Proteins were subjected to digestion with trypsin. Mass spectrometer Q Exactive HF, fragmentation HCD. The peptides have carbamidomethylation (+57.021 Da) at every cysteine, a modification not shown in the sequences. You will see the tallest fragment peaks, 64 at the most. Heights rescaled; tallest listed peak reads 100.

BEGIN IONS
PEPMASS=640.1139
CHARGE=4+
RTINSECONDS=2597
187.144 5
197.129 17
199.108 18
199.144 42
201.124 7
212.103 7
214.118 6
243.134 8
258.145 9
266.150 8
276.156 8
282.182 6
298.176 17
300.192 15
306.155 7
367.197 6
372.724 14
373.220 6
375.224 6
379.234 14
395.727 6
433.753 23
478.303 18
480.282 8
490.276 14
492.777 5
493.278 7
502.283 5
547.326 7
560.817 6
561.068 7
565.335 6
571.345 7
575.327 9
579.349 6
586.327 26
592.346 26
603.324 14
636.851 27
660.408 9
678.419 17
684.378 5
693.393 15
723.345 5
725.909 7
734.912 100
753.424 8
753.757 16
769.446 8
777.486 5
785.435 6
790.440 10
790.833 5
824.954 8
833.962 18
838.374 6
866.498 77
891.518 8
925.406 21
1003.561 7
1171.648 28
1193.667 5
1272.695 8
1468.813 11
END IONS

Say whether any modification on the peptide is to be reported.
No, none.

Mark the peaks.
276.16: y2 +EK
375.22: y3 +V
571.35: y5 +PV
769.45: y7 +PT
866.50: y8 +P
433.75: y8++
1003.56: y9 +H
502.28: y9++
1171.65: y11 +PA
586.33: y11++
1272.70: y12 +T
636.85: y12++
1468.81: y14 +PV
734.91: y14++
490.28: y14+++
785.44: y15++ +T
833.96: y16++ +P
753.42: y22+++
199.14: b2 +VV
300.19: b3 +T
565.34: b6 +PPA
678.42: b7 +I
777.49: b8 +V
258.15: y2-H2O
493.28: y9-H2O++
725.91: y14-H2O++
824.95: y16-H2O++
282.18: b3-H2O
379.23: b4-H2O
547.33: b6-H2O
660.41: b7-H2O
197.13: PV internal
199.11: TP internal
201.12: VT internal
212.10: NP internal
214.12: VN internal
266.15: PPA internal
298.18: VTP internal
306.16: PAH internal
367.20: TPPA internal
478.30: PPAIV internal
592.35: PPAIVN internal
603.32: PVTPAH internal
753.76: y22+++ M+1

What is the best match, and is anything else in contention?
VVTPPAIVNPTPVTPAHPPTPVVEK
Assignment confidence: 0.99
Other candidates: n/a

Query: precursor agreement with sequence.
-2.0 ppm, based on a calculated m/z of 640.1152.